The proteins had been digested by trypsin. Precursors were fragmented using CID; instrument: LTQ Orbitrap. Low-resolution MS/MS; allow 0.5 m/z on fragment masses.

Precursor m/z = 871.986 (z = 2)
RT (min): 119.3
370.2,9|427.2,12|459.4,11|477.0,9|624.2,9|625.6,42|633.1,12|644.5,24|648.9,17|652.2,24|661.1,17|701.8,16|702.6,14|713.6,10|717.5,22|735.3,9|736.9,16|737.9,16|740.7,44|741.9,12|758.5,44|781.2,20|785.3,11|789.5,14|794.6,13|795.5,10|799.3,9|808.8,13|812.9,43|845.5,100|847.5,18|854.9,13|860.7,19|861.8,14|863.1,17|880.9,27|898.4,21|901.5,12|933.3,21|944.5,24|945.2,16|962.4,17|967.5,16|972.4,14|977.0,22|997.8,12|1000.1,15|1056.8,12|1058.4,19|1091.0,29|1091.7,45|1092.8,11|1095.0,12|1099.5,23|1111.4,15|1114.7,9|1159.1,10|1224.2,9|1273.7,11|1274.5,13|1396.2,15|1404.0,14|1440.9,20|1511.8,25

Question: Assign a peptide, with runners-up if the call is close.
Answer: {"LNLPTIFVSGGPMLAGR": "very strong, 99%"}

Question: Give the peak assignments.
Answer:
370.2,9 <?>|427.2,12 <?>|459.4,11 <?>|477.0,9 <?>|624.2,9 <?>|625.6,42 <?>|633.1,12 <?>|644.5,24 <y(6)>|648.9,17 <?>|652.2,24 <b(6)>|661.1,17 <?>|701.8,16 <?>|702.6,14 <?>|713.6,10 <?>|717.5,22 <?>|735.3,9 <?>|736.9,16 <?>|737.9,16 <?>|740.7,44 <?>|741.9,12 <?>|758.5,44 <y(8)>|781.2,20 <?>|785.3,11 <?>|789.5,14 <?>|794.6,13 <?>|795.5,10 <?>|799.3,9 <b(7)>|808.8,13 <?>|812.9,43 <?>|845.5,100 <y(9)>|847.5,18 <?>|854.9,13 <?>|860.7,19 <?>|861.8,14 <?>|863.1,17 <precursor-H2O²⁺>|880.9,27 <?>|898.4,21 <b(8)>|901.5,12 <?>|933.3,21 <?>|944.5,24 <y(10)>|945.2,16 <?>|962.4,17 <?>|967.5,16 <b(9)-H2O>|972.4,14 <?>|977.0,22 <?>|997.8,12 <?>|1000.1,15 <?>|1056.8,12 <?>|1058.4,19 <?>|1091.0,29 <?>|1091.7,45 <y(11)>|1092.8,11 <y(11) 13C>|1095.0,12 <?>|1099.5,23 <b(11)>|1111.4,15 <?>|1114.7,9 <?>|1159.1,10 <?>|1224.2,9 <?>|1273.7,11 <?>|1274.5,13 <?>|1396.2,15 <?>|1404.0,14 <?>|1440.9,20 <b(14)>|1511.8,25 <b(15)>

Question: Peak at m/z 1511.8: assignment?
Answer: The ion b(15) gives the peak at m/z 1511.8; it corresponds to the first 15 residues (LNLPTIFVSGGPMLA), charge 1+.

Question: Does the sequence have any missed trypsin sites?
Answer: Zero missed sites.

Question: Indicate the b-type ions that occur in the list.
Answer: b6, b7, b8, b11, b14 and b15.